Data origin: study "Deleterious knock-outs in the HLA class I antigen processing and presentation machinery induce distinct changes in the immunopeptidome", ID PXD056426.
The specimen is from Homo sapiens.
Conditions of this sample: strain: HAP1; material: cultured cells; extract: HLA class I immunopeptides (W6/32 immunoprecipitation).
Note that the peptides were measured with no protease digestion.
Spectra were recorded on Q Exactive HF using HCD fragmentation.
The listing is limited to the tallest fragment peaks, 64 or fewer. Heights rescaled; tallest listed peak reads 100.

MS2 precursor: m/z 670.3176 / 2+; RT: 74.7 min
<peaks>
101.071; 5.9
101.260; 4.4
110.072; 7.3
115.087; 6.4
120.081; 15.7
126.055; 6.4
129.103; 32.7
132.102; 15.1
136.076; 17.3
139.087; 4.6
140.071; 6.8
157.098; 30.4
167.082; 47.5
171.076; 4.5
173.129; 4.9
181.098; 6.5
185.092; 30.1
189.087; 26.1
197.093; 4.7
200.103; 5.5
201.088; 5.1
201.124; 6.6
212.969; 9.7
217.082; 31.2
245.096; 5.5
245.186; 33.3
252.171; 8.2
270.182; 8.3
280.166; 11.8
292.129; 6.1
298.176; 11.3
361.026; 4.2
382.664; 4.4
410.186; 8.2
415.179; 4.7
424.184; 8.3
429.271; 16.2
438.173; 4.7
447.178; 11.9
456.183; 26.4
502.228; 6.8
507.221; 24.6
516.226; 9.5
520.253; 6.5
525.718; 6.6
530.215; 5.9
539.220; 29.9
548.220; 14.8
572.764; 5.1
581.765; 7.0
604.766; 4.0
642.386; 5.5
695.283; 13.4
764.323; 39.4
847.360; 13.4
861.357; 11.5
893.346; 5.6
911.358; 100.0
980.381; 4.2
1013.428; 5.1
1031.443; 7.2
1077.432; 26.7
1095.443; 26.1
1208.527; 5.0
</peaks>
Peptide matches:
- SEFREDM[Oxidation]PSIL	very high
PTMs: oxidation on M7; Formula: C57H90N14O21S; Calculated monoisotopic mass: 1338.6126 Da; Matched intensity: 68%; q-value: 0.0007; Protein match: THO complex subunit 2 (THOC2, Q8NI27); Location: 74-84; Neutral mass: 1338.621 Da
What each peak is: 911.36: b7, 167.08: int PS-18, 764.32: b6, 245.19: y2, 217.08: b2, 157.10: int PS-28, 185.09: int PS, 539.22: b9-18^2, 1077.43: b9-18, 456.18: b7^2, 1095.44: b9, 189.09: a2, 429.27: y4, 120.08: imm(F), 132.10: y1, 548.22: b9^2, 847.36: b7-64, 447.18: b7-18^2, 280.17: int PSI-18, 298.18: int PSI, 1031.44: b9-64, 201.12: int SI, 520.25: b4, 893.35: b7-18, 245.10: int M[Oxidation]P, 1208.53: b10, 173.13: int SI-28, 382.66: b6^2, 604.77: b10^2